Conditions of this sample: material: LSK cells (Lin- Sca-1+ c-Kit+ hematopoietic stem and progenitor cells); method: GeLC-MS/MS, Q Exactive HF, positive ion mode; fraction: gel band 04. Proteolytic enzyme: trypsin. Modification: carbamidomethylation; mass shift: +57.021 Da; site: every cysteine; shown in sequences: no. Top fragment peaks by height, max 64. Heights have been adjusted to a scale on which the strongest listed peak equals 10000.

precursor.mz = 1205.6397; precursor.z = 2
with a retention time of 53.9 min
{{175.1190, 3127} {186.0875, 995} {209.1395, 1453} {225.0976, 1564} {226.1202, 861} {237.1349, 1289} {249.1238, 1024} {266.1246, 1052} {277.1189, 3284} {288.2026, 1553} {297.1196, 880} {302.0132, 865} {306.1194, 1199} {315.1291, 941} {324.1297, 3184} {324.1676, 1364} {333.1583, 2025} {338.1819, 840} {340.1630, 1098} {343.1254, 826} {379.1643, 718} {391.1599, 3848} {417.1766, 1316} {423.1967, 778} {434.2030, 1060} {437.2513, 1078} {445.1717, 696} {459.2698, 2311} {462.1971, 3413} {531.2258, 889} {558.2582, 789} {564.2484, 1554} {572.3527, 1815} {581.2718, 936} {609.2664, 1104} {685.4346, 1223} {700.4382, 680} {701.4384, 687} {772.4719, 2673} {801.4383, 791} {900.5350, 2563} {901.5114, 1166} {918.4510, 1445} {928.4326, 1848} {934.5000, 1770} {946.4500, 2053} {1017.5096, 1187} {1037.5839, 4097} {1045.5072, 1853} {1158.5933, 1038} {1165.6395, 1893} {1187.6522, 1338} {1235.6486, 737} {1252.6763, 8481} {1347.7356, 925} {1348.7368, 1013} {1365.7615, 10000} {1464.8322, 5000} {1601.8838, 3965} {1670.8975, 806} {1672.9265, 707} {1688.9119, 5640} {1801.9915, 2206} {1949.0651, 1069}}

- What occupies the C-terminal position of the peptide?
  The residue is arginine (R).

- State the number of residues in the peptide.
  Residues: 21.

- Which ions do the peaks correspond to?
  [(1365.7615, "y12"), (1252.6763, "y11"), (1688.9119, "y15"), (1464.8322, "y13"), (1037.5839, "y9"), (1601.8838, "y14"), (391.1599, "b3"), (462.1971, "b4"), (277.1189, "b2"), (175.1190, "y1"), (772.4719, "y7"), (900.5350, "y8"), (459.2698, "y4"), (1801.9915, "y16"), (946.4500, "b8"), (333.1583, "int. NAF"), (1165.6395, "y10"), (1045.5072, "b9"), (928.4326, "b8-H2O"), (572.3527, "y5"), (225.0976, "int. SH"), (288.2026, "y2"), (209.1395, "int. HV-CO"), (918.4510, "a8"), (324.1676, "int. SHV"), (237.1349, "int. HV"), (685.4346, "y6"), (1017.5096, "a9"), (901.5114, "y16^2"), (609.2664, "b5"), (437.2513, "int. LSHV"), (1949.0651, "y17"), (434.2030, "a4"), (266.1246, "int. QH"), (1158.5933, "b10"), (249.1238, "a2"), (1348.7368, "y12-NH3"), (186.0875, "int. NA"), (315.1291, "int. ENA"), (581.2718, "a5"), (1347.7356, "y12-H2O"), (297.1196, "int. ENA-H2O"), (338.1819, "int. LSH"), (1670.8975, "y15-H2O"), (801.4383, "y14^2"), (1235.6486, "y11-NH3"), (445.1717, "b4-NH3")]

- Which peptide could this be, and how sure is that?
  FENAFLSHVISQHQSLLGNIR
How sure: 0.99

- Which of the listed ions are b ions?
  b2, b3, b4, b5, b8, b9 and b10.

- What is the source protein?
  ATP synthase F(1) complex subunit alpha, mitochondrial (Atp5f1a, Q03265), residues 507 to 527.

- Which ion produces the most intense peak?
  m/z 1365.7615 corresponds to y12, i.e. the last 12 residues (ISQHQSLLGNIR), charge 1+.

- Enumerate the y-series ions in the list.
  y1, y2, y4, y5, y6, y7, y8, y9, y10, y11, y12, y13, y14, y15, y16 and y17.